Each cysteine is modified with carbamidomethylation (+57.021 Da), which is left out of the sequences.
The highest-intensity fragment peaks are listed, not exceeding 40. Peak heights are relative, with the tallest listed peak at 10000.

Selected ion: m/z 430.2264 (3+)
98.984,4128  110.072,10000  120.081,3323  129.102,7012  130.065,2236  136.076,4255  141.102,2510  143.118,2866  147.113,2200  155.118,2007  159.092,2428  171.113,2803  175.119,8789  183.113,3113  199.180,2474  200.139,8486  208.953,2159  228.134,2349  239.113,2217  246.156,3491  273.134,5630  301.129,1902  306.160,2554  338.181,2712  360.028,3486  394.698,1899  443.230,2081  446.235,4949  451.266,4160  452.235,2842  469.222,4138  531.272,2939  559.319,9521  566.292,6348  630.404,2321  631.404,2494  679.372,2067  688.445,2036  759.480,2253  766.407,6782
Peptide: NLTGHSIDLYR, confident, 99%
Mods: none | Calculated monoisotopic mass: 1287.6571 Da | Share of listed intensity explained: 42% | Backbone bonds with an ion: 8 of 10 | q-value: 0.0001 | Source protein: Methionine aminopeptidase 2 (TGGT1_305460, S7UI71) | Location: 322-332 | Species: Toxoplasma gondii | Precursor neutral mass: 1287.657 Da | Order not fixed by the main ion series: N1-L2, T3-G4
Annotation:
110.072 → imm H
136.076 → imm Y
175.119 → y1
200.139 → a2
228.134 → b2
338.181 → y2
443.230 → y7-H2O²⁺
451.266 → y3
452.235 → y7²⁺
531.272 → y9²⁺
566.292 → y4
679.372 → y5
766.407 → y6

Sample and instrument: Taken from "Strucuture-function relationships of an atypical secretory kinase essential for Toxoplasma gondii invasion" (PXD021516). Origin (species): Toxoplasma gondii GT1. Toxoplasma gondii tachyzoites with the rhoptry kinase RON13 knocked down were compared with parental parasites. RON4 was immunoprecipitated and analysed by mass spectrometry to study the RON complex. The study aims to show how RON13 affects phosphorylation and invasion. Proteins were digested with trypsin. The spectra were recorded on Q Exactive Plus.